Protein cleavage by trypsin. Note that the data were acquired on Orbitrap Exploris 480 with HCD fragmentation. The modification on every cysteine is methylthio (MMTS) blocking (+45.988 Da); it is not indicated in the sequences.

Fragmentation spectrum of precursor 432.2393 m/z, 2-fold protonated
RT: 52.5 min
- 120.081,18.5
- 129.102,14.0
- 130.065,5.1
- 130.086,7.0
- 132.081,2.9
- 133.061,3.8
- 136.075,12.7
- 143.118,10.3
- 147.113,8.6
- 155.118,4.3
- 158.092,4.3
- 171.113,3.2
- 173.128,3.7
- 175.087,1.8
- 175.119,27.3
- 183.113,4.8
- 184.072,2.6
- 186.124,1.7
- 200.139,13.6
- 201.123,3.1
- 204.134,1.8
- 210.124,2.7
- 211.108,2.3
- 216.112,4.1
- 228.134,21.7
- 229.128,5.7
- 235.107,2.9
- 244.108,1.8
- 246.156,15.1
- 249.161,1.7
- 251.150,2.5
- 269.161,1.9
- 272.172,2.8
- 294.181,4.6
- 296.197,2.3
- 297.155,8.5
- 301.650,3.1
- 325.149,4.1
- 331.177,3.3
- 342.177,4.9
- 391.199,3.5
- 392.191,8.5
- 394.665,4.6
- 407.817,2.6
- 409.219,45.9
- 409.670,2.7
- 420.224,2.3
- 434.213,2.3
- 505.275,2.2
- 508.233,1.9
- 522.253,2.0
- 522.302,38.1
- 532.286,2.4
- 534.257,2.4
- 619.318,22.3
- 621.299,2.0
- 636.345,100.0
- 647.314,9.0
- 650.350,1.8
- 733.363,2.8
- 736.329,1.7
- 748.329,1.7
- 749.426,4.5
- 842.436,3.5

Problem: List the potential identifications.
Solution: GGINLYAR [99%]

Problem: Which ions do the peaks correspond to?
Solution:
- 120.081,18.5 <?>
- 129.102,14.0 <?>
- 130.065,5.1 <?>
- 130.086,7.0 <?>
- 132.081,2.9 <?>
- 133.061,3.8 <?>
- 136.075,12.7 <imm. Y>
- 143.118,10.3 <GI-CO internal>
- 147.113,8.6 <?>
- 155.118,4.3 <?>
- 158.092,4.3 <y1-NH3>
- 171.113,3.2 <GI internal>
- 173.128,3.7 <?>
- 175.087,1.8 <?>
- 175.119,27.3 <y1>
- 183.113,4.8 <?>
- 184.072,2.6 <?>
- 186.124,1.7 <?>
- 200.139,13.6 <a3>
- 201.123,3.1 <?>
- 204.134,1.8 <?>
- 210.124,2.7 <b3-H2O>
- 211.108,2.3 <?>
- 216.112,4.1 <?>
- 228.134,21.7 <b3>
- 229.128,5.7 <y2-NH3>
- 235.107,2.9 <YA internal>
- 244.108,1.8 <?>
- 246.156,15.1 <y2>
- 249.161,1.7 <?>
- 251.150,2.5 <?>
- 269.161,1.9 <?>
- 272.172,2.8 <?>
- 294.181,4.6 <?>
- 296.197,2.3 <?>
- 297.155,8.5 <?>
- 301.650,3.1 <?>
- 325.149,4.1 <b4-NH3>
- 331.177,3.3 <?>
- 342.177,4.9 <b4>
- 391.199,3.5 <NLY internal>
- 392.191,8.5 <y3-NH3>
- 394.665,4.6 <?>
- 407.817,2.6 <?>
- 409.219,45.9 <y3>
- 409.670,2.7 <?>
- 420.224,2.3 <?>
- 434.213,2.3 <?>
- 505.275,2.2 <y4-NH3>
- 508.233,1.9 <?>
- 522.253,2.0 <?>
- 522.302,38.1 <y4>
- 532.286,2.4 <?>
- 534.257,2.4 <?>
- 619.318,22.3 <y5-NH3>
- 621.299,2.0 <?>
- 636.345,100.0 <y5>
- 647.314,9.0 <?>
- 650.350,1.8 <?>
- 733.363,2.8 <?>
- 736.329,1.7 <?>
- 748.329,1.7 <?>
- 749.426,4.5 <y6>
- 842.436,3.5 <?>

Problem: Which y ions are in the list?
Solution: y1, y2, y3, y4, y5 and y6.

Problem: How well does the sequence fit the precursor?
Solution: Theory gives m/z 432.2403; the error is then -2.4 ppm.

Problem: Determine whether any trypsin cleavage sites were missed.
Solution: Missed cleavages: none.

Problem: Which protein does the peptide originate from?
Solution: Importin subunit alpha (AXG93_154s1720, A0A176VIB3), residues 453 to 460.